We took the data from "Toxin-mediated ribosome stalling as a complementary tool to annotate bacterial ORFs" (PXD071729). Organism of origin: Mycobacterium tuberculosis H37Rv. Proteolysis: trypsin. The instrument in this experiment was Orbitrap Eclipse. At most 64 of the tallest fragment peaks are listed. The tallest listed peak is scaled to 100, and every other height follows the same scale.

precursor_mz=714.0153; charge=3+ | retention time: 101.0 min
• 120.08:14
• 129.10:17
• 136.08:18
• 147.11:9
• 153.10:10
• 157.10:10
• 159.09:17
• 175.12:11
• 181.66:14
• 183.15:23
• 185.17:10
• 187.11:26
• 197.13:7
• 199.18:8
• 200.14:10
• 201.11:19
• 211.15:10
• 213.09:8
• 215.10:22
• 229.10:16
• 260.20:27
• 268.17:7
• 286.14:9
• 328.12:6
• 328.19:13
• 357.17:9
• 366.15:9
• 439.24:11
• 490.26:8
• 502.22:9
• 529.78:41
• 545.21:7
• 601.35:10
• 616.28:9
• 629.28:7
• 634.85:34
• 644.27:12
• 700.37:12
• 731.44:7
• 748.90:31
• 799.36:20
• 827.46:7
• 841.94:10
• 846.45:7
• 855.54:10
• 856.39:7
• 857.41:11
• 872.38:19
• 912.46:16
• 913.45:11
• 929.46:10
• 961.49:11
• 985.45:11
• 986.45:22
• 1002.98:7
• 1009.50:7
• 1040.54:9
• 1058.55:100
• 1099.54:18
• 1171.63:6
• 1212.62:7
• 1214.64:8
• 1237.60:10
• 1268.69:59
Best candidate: VGEN[Deamidated]GWPMPLPDDLKDDLK (very likely)
Molecular formula: C95H146N22O32S
Mass error: +2.2 ppm
From protein: Probable cytosol aminopeptidase (pepA, P9WHT3)
Protein positions: 421-439
Protein's organism: Mycobacterium tuberculosis
Neutral mass: 2139.024 Da
Residues whose order the peaks leave open: V1-G2, N4-G5, L14-K15
Fragment ions: 1058.55 y9; 1268.69 y11; 529.78 y9(2+); 634.85 y11(2+); 748.90 y13(2+); 260.20 y2; 183.15 internal-PL-CO; 872.38 b8; 201.11 internal-PM-CO; 129.10 a2; 159.09 imm. W; 229.10 internal-PM; 700.37 y12(2+); 644.27 b6; 439.24 internal-PMPL; 961.49 y8; 211.15 internal-PL; 841.94 y14(2+); 157.10 b2; 1040.54 y9-H2O; 286.14 b3; 147.11 y1; 616.28 a6; 490.26 y4; 213.09 internal-PD; 731.44 y6; 846.45 y7; 1171.63 y10; 328.12 internal-PDD